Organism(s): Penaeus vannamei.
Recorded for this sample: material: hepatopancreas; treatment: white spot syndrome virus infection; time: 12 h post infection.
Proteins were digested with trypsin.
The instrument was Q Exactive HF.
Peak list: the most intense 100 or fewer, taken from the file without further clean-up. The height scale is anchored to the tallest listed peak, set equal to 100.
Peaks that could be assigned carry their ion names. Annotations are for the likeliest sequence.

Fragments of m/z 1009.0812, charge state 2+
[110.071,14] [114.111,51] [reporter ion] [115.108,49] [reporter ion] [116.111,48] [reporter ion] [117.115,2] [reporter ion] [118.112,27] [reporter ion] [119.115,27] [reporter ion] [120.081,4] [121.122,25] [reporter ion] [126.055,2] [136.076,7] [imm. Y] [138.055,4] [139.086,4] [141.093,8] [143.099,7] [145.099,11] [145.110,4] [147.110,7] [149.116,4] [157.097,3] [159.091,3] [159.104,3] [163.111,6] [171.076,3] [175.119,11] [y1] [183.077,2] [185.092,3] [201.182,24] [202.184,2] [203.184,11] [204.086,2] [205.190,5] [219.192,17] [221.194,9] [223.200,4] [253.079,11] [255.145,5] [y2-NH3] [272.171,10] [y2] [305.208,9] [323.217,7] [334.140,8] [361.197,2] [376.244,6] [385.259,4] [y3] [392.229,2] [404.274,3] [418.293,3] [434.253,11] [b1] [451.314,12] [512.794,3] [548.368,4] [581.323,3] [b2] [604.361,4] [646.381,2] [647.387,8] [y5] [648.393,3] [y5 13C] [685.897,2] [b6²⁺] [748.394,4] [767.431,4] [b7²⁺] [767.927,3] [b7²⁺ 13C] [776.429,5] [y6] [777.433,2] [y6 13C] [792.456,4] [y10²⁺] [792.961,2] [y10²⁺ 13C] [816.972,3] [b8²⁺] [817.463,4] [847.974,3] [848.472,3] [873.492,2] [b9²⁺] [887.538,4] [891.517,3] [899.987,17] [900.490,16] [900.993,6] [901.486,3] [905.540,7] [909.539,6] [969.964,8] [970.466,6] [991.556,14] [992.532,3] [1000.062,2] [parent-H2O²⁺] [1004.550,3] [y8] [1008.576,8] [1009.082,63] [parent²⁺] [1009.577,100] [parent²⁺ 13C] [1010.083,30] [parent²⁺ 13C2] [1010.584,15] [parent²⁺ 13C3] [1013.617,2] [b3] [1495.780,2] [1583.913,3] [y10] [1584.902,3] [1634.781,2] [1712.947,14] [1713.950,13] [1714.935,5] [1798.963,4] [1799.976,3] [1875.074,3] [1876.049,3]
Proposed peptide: [+304.2054]-EFK[+304.2054]VEEYVLPR
Probability correct: 0.99
Modifications: an iTRAQ 8-plex tag on the N-terminus and an iTRAQ 8-plex tag on K3 | Theoretical neutral mass: 2016.1505 Da | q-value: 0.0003 | Protein match: TEP1-F (C7M84_007739, A0A3R7MMK2) | Residues: 218-228 | Taxon: Penaeus vannamei | Precursor neutral mass: 2016.148 Da